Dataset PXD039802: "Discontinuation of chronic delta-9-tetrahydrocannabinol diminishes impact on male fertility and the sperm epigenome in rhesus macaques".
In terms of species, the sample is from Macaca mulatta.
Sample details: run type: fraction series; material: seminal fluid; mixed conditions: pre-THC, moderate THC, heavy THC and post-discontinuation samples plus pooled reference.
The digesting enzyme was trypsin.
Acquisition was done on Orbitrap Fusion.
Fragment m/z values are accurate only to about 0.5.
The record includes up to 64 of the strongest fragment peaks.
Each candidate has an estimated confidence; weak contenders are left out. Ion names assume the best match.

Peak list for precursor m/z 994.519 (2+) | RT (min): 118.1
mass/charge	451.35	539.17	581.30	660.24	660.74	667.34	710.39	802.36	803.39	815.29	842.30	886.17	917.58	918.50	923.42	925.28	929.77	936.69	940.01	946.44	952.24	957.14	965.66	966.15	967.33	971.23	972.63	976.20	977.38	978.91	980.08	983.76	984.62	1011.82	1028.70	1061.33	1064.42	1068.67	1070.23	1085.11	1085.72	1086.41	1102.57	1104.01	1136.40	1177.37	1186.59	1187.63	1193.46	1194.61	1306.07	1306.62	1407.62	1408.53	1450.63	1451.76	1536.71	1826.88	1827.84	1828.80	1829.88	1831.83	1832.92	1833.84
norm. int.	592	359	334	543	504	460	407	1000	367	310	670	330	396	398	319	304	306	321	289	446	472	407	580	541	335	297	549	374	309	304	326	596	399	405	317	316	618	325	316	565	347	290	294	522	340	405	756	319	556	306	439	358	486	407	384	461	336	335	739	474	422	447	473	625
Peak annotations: 802.36 [y8]; 917.58 [y9 +D]; 1064.42 [y10 +F]; 1193.46 [y11 +E]; 1306.62 [y12 +I]; 1407.62 [y13 +T]; 1536.71 [y14 +E]; 581.30 [b2 +[TMTpro]-FE]; 1186.59 [b7]; 803.39 [y8 M+1]; 1187.63 [b7 M+1]; 1194.61 [y11 M+1]; 1408.53 [y13 M+1]
First choice: [TMTpro]-FETIEFDESAGAVLR - very likely, 90%
Mods: a TMTpro tag on the N-terminus; Molecular formula: C83[13C]7H139N19[15N]2O29; Calculated monoisotopic mass: 1987.0223 Da; Share of listed intensity explained: 23%; Cleavages seen: 7 of 14; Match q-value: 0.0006; Residues the ladder does not order: E8-R15